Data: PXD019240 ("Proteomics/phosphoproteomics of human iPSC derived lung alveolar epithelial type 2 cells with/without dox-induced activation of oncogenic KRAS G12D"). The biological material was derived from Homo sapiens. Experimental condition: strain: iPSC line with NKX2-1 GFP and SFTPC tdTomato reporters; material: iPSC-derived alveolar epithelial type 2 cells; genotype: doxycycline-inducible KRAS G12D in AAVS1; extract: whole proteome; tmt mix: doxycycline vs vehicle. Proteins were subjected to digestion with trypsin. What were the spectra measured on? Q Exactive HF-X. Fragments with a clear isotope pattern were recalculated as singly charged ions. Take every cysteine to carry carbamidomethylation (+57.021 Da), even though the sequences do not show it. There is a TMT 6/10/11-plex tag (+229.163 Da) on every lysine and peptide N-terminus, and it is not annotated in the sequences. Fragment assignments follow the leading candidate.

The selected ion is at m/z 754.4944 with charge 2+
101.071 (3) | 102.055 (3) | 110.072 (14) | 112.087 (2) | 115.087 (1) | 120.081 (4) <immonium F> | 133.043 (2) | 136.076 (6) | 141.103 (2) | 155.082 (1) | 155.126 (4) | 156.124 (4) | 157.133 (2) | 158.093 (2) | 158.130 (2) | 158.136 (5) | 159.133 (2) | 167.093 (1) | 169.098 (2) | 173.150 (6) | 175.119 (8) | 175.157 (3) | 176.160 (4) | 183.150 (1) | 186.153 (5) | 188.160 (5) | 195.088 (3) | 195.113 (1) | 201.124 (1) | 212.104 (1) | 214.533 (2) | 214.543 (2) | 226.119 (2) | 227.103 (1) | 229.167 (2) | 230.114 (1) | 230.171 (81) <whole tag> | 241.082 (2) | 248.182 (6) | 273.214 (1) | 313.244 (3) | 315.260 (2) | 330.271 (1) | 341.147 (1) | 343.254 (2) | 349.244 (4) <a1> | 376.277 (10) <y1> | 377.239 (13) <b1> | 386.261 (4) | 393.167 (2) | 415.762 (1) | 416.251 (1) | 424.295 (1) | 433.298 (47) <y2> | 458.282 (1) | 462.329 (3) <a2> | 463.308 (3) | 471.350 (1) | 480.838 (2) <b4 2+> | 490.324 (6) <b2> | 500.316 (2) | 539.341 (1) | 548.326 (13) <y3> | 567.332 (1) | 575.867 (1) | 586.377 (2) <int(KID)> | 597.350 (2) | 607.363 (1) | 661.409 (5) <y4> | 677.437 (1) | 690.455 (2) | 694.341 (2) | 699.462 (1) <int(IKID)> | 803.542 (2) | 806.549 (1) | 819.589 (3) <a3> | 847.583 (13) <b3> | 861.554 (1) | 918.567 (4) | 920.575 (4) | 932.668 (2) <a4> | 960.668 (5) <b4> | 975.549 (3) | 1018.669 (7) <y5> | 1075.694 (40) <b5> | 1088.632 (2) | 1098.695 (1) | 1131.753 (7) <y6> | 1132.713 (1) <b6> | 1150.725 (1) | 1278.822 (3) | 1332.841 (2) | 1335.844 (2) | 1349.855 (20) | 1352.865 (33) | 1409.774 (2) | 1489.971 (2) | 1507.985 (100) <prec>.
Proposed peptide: FIKIDGK 0.60; alternatively FLKIDGK 0.40